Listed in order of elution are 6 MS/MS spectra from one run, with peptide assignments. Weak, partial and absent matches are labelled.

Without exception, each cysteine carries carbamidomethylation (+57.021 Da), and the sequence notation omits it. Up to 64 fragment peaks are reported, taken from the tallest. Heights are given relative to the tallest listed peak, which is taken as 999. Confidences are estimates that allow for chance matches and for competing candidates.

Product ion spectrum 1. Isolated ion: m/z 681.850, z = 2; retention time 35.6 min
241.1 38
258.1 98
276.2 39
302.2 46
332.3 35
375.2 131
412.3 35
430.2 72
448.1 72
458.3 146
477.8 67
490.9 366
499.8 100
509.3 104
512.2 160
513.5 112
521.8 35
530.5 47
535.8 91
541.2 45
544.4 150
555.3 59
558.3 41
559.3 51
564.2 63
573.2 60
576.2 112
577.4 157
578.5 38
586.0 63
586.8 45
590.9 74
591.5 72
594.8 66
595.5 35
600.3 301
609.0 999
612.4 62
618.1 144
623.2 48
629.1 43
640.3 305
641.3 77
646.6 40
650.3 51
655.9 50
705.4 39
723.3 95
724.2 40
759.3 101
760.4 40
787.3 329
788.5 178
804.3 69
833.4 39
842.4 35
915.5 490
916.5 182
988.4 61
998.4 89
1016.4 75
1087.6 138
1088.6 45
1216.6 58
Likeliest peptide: AFRHQFKTAEQ
Conf.: very strong
Peak labels: y(2)+ at 276.2; y(4)+ at 448.1; y(5)+ at 576.2; y(6)+ at 723.3; y(8)+ at 988.4; b(3)+ at 375.2; b(4)+ at 512.2; b(5)+ at 640.3; b(6)+ at 787.3; b(7)+ at 915.5; b(7)++ at 458.3; b(8)+ at 1016.4; b(8)++ at 509.3; b(9)+ at 1087.6; b(9)++ at 544.4; b(10)+ at 1216.6; b(10)++ at 609.0; y(2)-H2O+ at 258.1; y(4)-H2O+ at 430.2; y(5)-H2O+ at 558.3; y(5)-NH3+ at 559.3; y(7)-H2O+ at 833.4; b(5)-NH3+ at 623.2; b(8)-H2O++ at 499.8; a(5)+ at 612.4; b(5)+ isotope at 641.3; y(6)+ isotope at 724.2; b(6)+ isotope at 788.5; b(7)+ isotope at 916.5; b(9)+ isotope at 1088.6

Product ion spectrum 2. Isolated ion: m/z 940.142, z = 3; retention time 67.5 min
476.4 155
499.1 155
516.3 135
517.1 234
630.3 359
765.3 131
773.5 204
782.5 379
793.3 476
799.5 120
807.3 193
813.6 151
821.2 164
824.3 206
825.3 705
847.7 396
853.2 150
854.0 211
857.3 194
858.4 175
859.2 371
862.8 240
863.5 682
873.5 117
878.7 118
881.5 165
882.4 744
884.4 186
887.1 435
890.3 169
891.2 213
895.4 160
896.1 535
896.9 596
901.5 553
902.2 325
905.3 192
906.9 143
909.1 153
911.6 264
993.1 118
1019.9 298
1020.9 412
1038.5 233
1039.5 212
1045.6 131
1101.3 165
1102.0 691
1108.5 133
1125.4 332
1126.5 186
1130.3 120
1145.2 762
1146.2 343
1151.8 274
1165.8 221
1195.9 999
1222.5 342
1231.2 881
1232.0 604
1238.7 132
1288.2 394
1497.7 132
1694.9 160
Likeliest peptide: DKIATSYGCKPVAGMLSHQQEREVI via the M+1 peak
Conf.: very strong
Peak labels: y(4)+ at 516.3; y(6)+ at 773.5; y(7)+ at 901.5; y(8)+ at 1038.5; y(9)+ at 1125.4; y(10)+ at 1238.7; y(12)+++ at 476.4; y(13)+ at 1497.7; y(15)++ at 847.7; y(16)++ at 911.6; y(18)++ at 1019.9; y(19)++ at 1102.0; y(20)++ at 1145.2; y(21)++ at 1195.9; y(22)++ at 1231.2; y(22)+++ at 821.2; y(23)+++ at 859.2; b(21)++ at 1151.8; b(23)+++ at 863.5; y(7)-NH3+ at 884.4; y(9)-NH3+ at 1108.5; b(17)-H2O++ at 881.5; b(9)++ or y(4)-NH3+ at 499.1; b(17)++ or b(24)-H2O+++ at 890.3; y(9)+ isotope at 1126.5

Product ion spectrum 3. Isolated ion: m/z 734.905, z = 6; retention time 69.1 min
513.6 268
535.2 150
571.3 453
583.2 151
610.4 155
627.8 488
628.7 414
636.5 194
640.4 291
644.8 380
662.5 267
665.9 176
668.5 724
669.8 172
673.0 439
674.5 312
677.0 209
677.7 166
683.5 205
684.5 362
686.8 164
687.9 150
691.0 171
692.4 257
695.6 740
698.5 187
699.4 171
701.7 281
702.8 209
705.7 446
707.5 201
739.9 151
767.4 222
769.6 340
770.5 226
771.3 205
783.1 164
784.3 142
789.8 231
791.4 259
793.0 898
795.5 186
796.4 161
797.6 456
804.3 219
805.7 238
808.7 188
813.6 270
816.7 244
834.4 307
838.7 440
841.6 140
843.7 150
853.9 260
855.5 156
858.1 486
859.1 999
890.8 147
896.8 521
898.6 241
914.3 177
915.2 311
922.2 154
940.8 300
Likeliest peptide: DVTKHSGKKSKAAAKTAAVKYQFQIMESLGVPRTEIHKFA via the M+3 peak
Conf.: strong
Peak labels: b(6)+ at 668.5; b(14)++ at 705.7; b(15)++ at 769.6; b(24)+++ at 859.1; b(25)+++ at 896.8

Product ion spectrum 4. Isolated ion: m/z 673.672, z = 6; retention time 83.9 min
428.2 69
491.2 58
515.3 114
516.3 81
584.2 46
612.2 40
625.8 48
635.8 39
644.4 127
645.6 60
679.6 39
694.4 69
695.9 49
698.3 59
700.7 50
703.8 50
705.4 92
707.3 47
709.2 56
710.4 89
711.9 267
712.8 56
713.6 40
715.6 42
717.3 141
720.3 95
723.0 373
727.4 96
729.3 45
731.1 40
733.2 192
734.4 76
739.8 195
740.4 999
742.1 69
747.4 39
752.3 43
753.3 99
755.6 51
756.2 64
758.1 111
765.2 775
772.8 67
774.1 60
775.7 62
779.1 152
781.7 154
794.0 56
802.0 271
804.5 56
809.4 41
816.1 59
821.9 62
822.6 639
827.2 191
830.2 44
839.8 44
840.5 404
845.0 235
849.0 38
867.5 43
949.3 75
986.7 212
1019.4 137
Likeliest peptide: DEIIRITEDCNKINVHPRHPYAGNLVFTAFSGSHQ via the M+1 peak
Conf.: weak
Peak labels: y(4)+ at 428.2; y(5)+ at 515.3; y(7)+ at 733.2; b(6)+ at 740.4; b(26)+++ at 1019.4; y(7)+ isotope at 734.4

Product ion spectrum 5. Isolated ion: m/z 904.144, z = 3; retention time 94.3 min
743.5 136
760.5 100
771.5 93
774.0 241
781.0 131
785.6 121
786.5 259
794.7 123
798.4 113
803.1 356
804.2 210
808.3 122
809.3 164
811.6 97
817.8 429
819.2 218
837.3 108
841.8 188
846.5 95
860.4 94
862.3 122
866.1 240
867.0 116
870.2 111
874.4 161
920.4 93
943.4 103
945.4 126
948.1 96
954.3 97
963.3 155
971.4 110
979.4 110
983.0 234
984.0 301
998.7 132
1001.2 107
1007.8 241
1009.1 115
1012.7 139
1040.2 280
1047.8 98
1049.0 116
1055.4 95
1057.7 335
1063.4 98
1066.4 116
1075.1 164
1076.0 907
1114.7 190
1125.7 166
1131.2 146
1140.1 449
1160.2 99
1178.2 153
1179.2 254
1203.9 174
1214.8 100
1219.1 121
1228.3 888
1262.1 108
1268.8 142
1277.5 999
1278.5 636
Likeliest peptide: no peptide assigned

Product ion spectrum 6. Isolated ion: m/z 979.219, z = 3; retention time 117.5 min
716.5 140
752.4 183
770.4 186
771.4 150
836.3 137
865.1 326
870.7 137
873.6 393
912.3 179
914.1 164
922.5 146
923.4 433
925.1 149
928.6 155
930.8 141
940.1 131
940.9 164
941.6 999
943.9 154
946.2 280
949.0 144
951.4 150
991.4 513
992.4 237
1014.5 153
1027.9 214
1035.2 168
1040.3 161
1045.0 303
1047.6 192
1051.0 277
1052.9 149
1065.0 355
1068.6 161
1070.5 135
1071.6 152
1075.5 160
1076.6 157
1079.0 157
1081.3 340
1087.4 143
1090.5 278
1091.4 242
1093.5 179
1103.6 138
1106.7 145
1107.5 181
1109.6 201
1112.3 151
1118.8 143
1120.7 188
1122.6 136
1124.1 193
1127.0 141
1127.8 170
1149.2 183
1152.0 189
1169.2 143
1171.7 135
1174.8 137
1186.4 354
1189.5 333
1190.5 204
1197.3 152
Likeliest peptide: DDKGLKLPPAIALVQSVVVPCGITNKTT via the M+1 peak
Conf.: strong
Peak labels: y(9)+ at 991.4; y(10)+ at 1090.5; y(11)+ at 1189.5; b(7)+ at 770.4; b(14)++ at 716.5; b(17)++ at 873.6; b(18)++ at 923.4; b(23)++ at 1186.4; y(14)++ or b(7)-H2O+ at 752.4; y(9)+ isotope at 992.4; y(10)+ isotope at 1091.4; y(11)+ isotope at 1190.5

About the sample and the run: This sample is of Schizosaccharomyces pombe OY26 origin. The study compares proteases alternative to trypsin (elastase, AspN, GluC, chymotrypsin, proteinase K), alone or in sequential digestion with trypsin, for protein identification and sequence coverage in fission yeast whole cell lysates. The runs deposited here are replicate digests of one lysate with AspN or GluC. Recorded for this sample: strain: oy26; material: whole cell lysate; extract: in-gel digest with AspN. Proteolysis: Asp-N. Note that the data were acquired on LTQ Orbitrap Elite with CID fragmentation. Fragment m/z values are accurate only to about 0.5.